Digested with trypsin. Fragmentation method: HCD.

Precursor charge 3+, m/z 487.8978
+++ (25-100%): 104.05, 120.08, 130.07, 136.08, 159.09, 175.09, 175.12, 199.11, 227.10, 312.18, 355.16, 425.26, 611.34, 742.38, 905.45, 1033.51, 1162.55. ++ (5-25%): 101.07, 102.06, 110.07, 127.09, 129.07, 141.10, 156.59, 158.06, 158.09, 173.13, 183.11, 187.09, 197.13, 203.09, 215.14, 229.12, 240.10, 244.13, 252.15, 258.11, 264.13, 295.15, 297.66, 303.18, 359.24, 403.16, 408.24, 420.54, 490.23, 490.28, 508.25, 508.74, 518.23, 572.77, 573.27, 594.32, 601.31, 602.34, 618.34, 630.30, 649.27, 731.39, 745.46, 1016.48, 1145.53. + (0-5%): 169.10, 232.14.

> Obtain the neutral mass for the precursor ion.
1460.672 Da, obtained as 3 × (m/z − 1.00728).

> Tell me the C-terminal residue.
It is arginine (R).

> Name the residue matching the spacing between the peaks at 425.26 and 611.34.
Peak-to-peak difference 186.08; matches tryptophan (W), residue mass 186.08.

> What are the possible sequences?
MAPEQYMWLHR (secure)

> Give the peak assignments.
  175.12 y1
  312.18 y2
  156.59 y2^2
  425.26 y3
  611.34 y4
  742.38 y5
  905.45 y6
  1033.51 y7
  1162.55 y8
  630.30 y9^2
  420.54 y9^3
  203.09 b2
  158.09 y1-NH3
  295.15 y2-NH3
  408.24 y3-NH3
  594.32 y4-NH3
  297.66 y4-NH3^2
  1016.48 y7-NH3
  508.74 y7-NH3^2
  1145.53 y8-NH3
  572.77 y8-H2O^2
  573.27 y8-NH3^2
  175.09 a2
  141.10 int. AP-CO
  169.10 int. AP
  199.11 int. PE-CO
  227.10 int. PE
  240.10 int. EQ-H2O
  258.11 int. EQ
  355.16 int. PEQ
  518.23 int. PEQY
  649.27 int. PEQYM
  101.07 immonium Q
  102.06 immonium E
  104.05 immonium M
  110.07 immonium H
  136.08 immonium Y
  159.09 immonium W